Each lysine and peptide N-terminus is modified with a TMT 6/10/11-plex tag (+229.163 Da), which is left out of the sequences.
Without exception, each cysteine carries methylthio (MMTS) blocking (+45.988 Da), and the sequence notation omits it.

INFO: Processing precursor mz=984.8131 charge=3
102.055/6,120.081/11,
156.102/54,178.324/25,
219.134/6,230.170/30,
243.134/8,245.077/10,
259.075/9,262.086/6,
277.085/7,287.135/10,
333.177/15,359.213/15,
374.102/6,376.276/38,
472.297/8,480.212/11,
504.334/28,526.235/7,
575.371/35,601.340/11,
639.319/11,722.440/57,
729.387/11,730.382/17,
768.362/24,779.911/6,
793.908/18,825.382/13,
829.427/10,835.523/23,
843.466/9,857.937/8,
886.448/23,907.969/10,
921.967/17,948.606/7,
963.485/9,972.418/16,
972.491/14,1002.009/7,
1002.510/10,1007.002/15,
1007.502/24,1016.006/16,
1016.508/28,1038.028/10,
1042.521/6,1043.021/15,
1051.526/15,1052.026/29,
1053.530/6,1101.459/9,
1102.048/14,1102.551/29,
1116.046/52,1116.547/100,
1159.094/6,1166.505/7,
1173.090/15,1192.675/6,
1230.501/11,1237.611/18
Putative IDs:
1) FCLEGM(ox)EESGSEGLDELIFAQK (99%)
Modifications: oxidation on M6; Calculated monoisotopic mass: 2951.4008 Da; Intensity explained: 31%; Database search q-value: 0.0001; Protein: Cytosolic non-specific dipeptidase (Cndp2, Q9D1A2); Position in protein: 160-181; Residues whose order the peaks leave open: F1-C2, S9-L14, D15-E16
Fragment assignments: 102.06 immonium E; 120.08 immonium F; 230.17 intact tag; 376.28 y1; 504.33 y2; 526.24 b2; 575.37 y3; 639.32 b3; 722.44 y4; 768.36 b4; 825.38 b5; 835.52 y5; 948.61 y6; 972.42 b6; 1101.46 b7; 1166.51 b8-CH4SO; 1192.68 y8; 1230.50 b8

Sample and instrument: The sample derives from Mus musculus. Recorded for this sample: strain: C57BL/6J; material: quadriceps muscle; extract: TiO2 phosphopeptide enrichment (acetyl-lysine flow-through); sex: male; mixed groups: young, aged, aged + Corylin, pooled reference. Protease: trypsin. MS/MS acquired on Orbitrap Fusion Lumos.